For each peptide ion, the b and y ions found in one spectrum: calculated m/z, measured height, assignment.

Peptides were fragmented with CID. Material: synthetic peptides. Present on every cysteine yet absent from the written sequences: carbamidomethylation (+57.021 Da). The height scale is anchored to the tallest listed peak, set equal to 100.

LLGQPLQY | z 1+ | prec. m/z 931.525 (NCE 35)
284.20	0.3 (b3)
310.14	5.5 (y2)
412.26	3.5 (b4)
423.22	0.9 (y3)
509.31	3.2 (b5)
520.28	100.0 (y4)
622.39	18.5 (b6)
648.34	2.9 (y5)
705.36	9.9 (y6)
750.45	48.9 (b7)
818.44	2.2 (y7)

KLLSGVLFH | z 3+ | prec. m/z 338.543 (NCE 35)
152.08	0.1 (y2++)
156.08	5.0 (y1)
208.62	22.5 (y3++)
242.19	1.2 (b2)
250.17	0.2 (b5++)
258.15	7.3 (y4++)
286.66	3.6 (y5++)
299.70	39.6 (b6++)
303.15	14.8 (y2)
330.18	3.8 (y6++)
355.27	1.7 (b3)
356.24	15.9 (b7++)
386.72	0.8 (y7++)
416.23	100.0 (y3)
429.78	1.6 (b8++)
442.30	3.4 (b4)
443.26	0.8 (y8++)
499.32	38.4 (b5)
515.30	2.0 (y4)
572.32	0.8 (y5)
598.39	19.0 (b6)

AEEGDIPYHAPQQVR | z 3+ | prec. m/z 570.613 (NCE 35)
175.12	0.7 (y1)
201.09	8.0 (b2)
274.19	0.3 (y2)
314.18	0.7 (y5++)
330.13	2.8 (b3)
349.70	0.5 (y6++)
387.15	0.7 (b4)
402.25	0.3 (y3)
418.23	1.0 (y7++)
499.76	1.1 (y8++)
502.18	2.6 (b5)
506.72	1.0 (b9++)
542.24	1.6 (b10++)
548.29	24.2 (y9++)
590.77	0.1 (b11++)
604.83	13.7 (y10++)
615.26	4.1 (b6)
627.36	2.0 (y5)
654.80	0.4 (b12++)
662.34	6.0 (y11++)
690.85	35.8 (y12++)
698.39	2.6 (y6)
712.31	2.0 (b7)
755.38	100.0 (y13++)
768.36	1.4 (b14++)
819.90	1.3 (y14++)
835.45	0.2 (y7)
875.38	0.1 (b8)
998.52	0.1 (y8)
1012.44	0.2 (b9)
1083.47	0.1 (b10)
1095.57	0.2 (y9)
1208.65	0.1 (y10)

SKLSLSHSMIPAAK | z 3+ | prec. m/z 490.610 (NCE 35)
147.11	1.0 (y1)
165.11	0.3 (b3++)
193.62	0.4 (y4++)
208.63	0.2 (b4++)
216.13	11.8 (b2)
218.15	0.8 (y2)
250.17	0.3 (y5++)
265.17	0.3 (b5++)
289.19	0.8 (y3)
329.22	5.1 (b3)
359.20	1.4 (y7++)
377.22	6.6 (b7++)
386.24	9.1 (y4)
416.25	3.0 (b4)
420.73	5.0 (b8++)
427.73	4.3 (y8++)
471.25	9.3 (y9++)
486.25	0.2 (b9++)
499.32	3.3 (y5)
527.79	3.3 (y10++)
529.33	2.9 (b5)
542.79	2.9 (b10++)
571.31	18.6 (y11++)
616.37	2.4 (b6)
626.84	3.1 (b12++)
627.85	100.0 (y12++)
630.36	7.6 (y6)
662.36	12.5 (b13++)
691.89	1.4 (y13++)
717.40	10.3 (y7)
753.43	1.8 (b7)
840.46	0.3 (b8)
854.46	1.4 (y8)
941.49	1.1 (y9)
971.50	0.2 (b9)
1054.57	0.1 (y10)
1084.58	0.4 (b10)
1141.60	0.1 (y11)
1181.63	0.1 (b11)

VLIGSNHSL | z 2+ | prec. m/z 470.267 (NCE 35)
132.10	0.1 (y1)
213.16	48.1 (b2)
219.13	1.3 (y2)
235.62	0.1 (y4++)
279.14	0.1 (y5++)
307.65	0.3 (y6++)
326.24	13.8 (b3)
356.19	1.0 (y3)
361.20	0.2 (b7++)
364.19	45.7 (y7++)
383.27	3.5 (b4)
404.72	2.6 (b8++)
420.73	3.2 (y8++)
470.24	0.3 (y4)
470.30	0.3 (b5)
557.27	8.2 (y5)
584.34	0.2 (b6)
614.29	57.0 (y6)
721.40	1.6 (b7)
727.37	100.0 (y7)
808.43	1.2 (b8)
840.46	2.5 (y8)

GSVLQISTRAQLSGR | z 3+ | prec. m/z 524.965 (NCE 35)
175.12	7.8 (y1)
232.14	8.9 (y2)
244.13	9.7 (b3)
280.66	1.8 (y5++)
316.18	6.7 (y6++)
319.17	38.0 (y3)
357.21	19.1 (b4)
394.23	22.9 (y7++)
432.26	56.0 (y4)
444.75	39.1 (y8++)
471.77	49.3 (b9++)
485.27	16.0 (b5)
488.27	83.9 (y9++)
507.29	63.3 (b10++)
544.81	83.7 (y10++)
560.32	52.4 (y5)
571.32	56.2 (b11++)
598.36	21.0 (b6)
608.84	100.0 (y11++)
627.86	58.1 (b12++)
631.35	26.4 (y6)
665.38	65.7 (y12++)
671.38	21.2 (b13++)
685.39	9.4 (b7)
699.89	7.8 (b14++)
714.92	16.3 (y13++)
758.43	2.3 (y14++)
786.44	3.0 (b8)
787.45	3.9 (y7)
888.50	0.4 (y8)
942.54	6.1 (b9)
975.53	0.1 (y9)
1013.57	3.5 (b10)
1141.63	0.5 (b11)

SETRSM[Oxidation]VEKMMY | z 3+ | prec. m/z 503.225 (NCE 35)
182.08	17.7 (y1)
217.08	9.7 (b2)
237.62	0.5 (b4++)
281.14	0.6 (b5++)
313.12	2.2 (y2)
318.13	0.5 (b3)
351.15	0.3 (y5++)
354.65	4.7 (b6++)
400.69	2.5 (y6++)
404.19	2.5 (b7++)
444.16	0.9 (y3)
468.71	2.8 (b8++)
474.21	2.1 (y7++)
474.23	2.1 (b4)
517.72	1.3 (y8++)
532.76	0.5 (b9++)
561.26	0.3 (b5)
572.26	2.5 (y4)
595.77	2.2 (y9++)
598.28	5.0 (b10++)
646.30	58.7 (y10++)
663.80	100.0 (b11++)
701.30	5.7 (y5)
708.30	1.4 (b6)
710.82	2.6 (y11++)
800.37	3.4 (y6)
807.37	2.2 (b7)
936.41	0.8 (b8)
947.40	0.1 (y7)
1034.44	0.2 (y8)
1064.50	0.1 (b9)
1195.54	0.1 (b10)

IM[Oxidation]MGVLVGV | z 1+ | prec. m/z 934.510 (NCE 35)
387.26	0.6 (y4)
392.17	2.2 (b3)
449.19	0.8 (b4)
486.33	0.8 (y5)
543.35	0.4 (y6)
548.26	14.4 (b5)
661.34	22.2 (b6)
674.39	0.7 (y7)
760.41	100.0 (b7)
817.43	28.4 (b8)
821.43	6.3 (y8)

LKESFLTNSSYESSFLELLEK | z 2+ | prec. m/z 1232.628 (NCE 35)
371.23	2.9 (b3)
389.24	7.9 (y3)
458.26	4.2 (b4)
502.32	29.9 (y4)
554.29	7.7 (b10++)
605.33	20.8 (b5)
631.37	19.2 (y5)
679.35	3.8 (y11++)
700.34	1.4 (b12++)
718.41	21.0 (b6)
744.45	14.4 (y6)
766.38	4.9 (y13++)
787.37	7.6 (b14++)
819.46	27.2 (b7)
823.40	1.7 (y14++)
873.93	8.6 (y15++)
891.52	6.9 (y7)
917.45	6.5 (b16++)
930.47	9.3 (y16++)
933.50	33.0 (b8)
978.55	25.5 (y8)
981.97	12.6 (b17++)
1020.54	20.7 (b9)
1065.58	74.8 (y9)
1095.05	11.0 (b19++)
1112.04	22.1 (y19++)
1159.58	69.0 (b20++)
1176.09	25.6 (y20++)
1194.63	87.8 (y10)
1270.63	61.9 (b11)
1357.69	28.3 (y11)
1399.67	47.7 (b12)
1444.72	42.7 (y12)
1486.71	14.1 (b13)
1531.75	80.2 (y13)
1573.74	17.1 (b14)
1645.80	74.8 (y14)
1720.81	19.4 (b15)
1746.84	100.0 (y15)
1833.89	34.3 (b16)
1859.93	64.6 (y16)
1962.93	26.0 (b17)